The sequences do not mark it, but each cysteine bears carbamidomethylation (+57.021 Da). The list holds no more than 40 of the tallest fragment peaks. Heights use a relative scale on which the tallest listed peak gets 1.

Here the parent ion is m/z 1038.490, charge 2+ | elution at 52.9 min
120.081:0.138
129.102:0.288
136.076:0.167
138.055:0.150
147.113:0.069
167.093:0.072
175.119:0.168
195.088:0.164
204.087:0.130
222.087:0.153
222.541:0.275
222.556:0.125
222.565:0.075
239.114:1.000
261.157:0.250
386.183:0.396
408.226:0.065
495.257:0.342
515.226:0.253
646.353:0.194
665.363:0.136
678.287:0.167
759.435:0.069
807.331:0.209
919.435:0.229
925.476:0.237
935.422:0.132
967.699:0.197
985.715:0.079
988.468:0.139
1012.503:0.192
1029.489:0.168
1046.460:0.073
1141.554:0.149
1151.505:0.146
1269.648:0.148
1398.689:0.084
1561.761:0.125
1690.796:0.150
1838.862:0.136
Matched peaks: 120.081 (imm(F)), 129.102 (y1-H2O), 136.076 (imm(Y)), 147.113 (y1), 239.114 (b2), 261.157 (y2), 386.183 (b3), 408.226 (y3), 495.257 (y4), 515.226 (b4), 665.363 (y6), 678.287 (b5), 807.331 (b6), 919.435 (y15 2+), 925.476 (y8), 935.422 (b7), 1012.503 (y9), 1029.489 (parent-H2O 2+), 1046.460 (b8-H2O), 1141.554 (y10), 1151.505 (b9), 1269.648 (y11), 1398.689 (y12), 1561.761 (y13), 1690.796 (y14)
First choice: THFEYEKESPYGLSFNK
Posterior probability: 0.99
PTMs: none
Monoisotopic mass: 2074.9636 Da
Cleavages seen: 13 of 16
Protein match: Tight junction protein 1 (TJP1, Q07157)
Residues: 523-539
Species: Homo sapiens
Residues whose order the peaks leave open: T1-H2, P10-Y11, G12-L13

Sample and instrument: Source species: Homo sapiens. Sample details: material: kidney tissue; method: LC-MS/MS, Q Exactive HF. Enzymatic digestion was performed using trypsin. Fragmentation by HCD.